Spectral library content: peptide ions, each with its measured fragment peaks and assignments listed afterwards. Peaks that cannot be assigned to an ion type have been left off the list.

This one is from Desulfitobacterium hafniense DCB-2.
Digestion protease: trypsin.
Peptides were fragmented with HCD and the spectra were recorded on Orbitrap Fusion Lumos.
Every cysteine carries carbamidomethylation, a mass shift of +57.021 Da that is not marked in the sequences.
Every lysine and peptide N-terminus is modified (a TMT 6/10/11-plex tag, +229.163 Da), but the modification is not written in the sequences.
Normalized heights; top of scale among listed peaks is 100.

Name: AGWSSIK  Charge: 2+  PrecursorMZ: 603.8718
159.093 5 imm W
216.115 2 internal GW-CO
230.173 100 cleaved tag
244.111 4 internal GW
273.215 19 a1
301.211 18 b1
330.238 5 a2
358.233 24 b2
376.280 36 y1
489.366 11 y2
516.320 26 a3
544.315 17 b3
576.399 17 y3
594.868 2 prec-H2O 2+
613.337 3 b4-H2O
631.348 19 b4
645.421 2 y4-H2O
663.432 26 y4
690.385 11 a5
700.370 9 b5-H2O
718.381 25 b5
803.470 10 a6
813.454 3 b6-H2O
831.466 9 b6
849.515 5 y5
906.535 20 y6
Probability: 99%

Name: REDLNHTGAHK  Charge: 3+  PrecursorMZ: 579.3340
110.072 100 imm H
230.172 45 cleaved tag
257.174 33 y2 2+
315.678 37 b3 2+
321.204 12 y4 2+
371.729 17 y5 2+
376.281 65 y1
386.277 8 b1
429.243 29 b5 2+
431.254 8 y6-H2O 2+
440.259 7 y6 2+
489.261 9 b6-NH3 2+
497.773 19 b6 2+
513.342 61 y2
539.292 10 b7-H2O 2+
568.300 11 b8-NH3 2+
573.328 10 prec-H2O 3+
573.662 44 prec-NH3 3+
576.810 15 b8 2+
577.310 15 b8 2+ M+1
584.379 19 y3
612.330 7 b9 2+
612.829 8 b9 2+ M+1
613.322 27 b3-NH3
630.349 48 b3
641.401 79 y4
666.858 7 y10-H2O 2+
667.361 8 y10-H2O 2+ M+1
724.439 7 y5-H2O
726.408 9 b4-NH3
742.450 38 y5
829.482 16 a5
840.452 30 b5-NH3
857.478 63 b5
966.542 17 a6
994.539 9 b6
Probability: 99%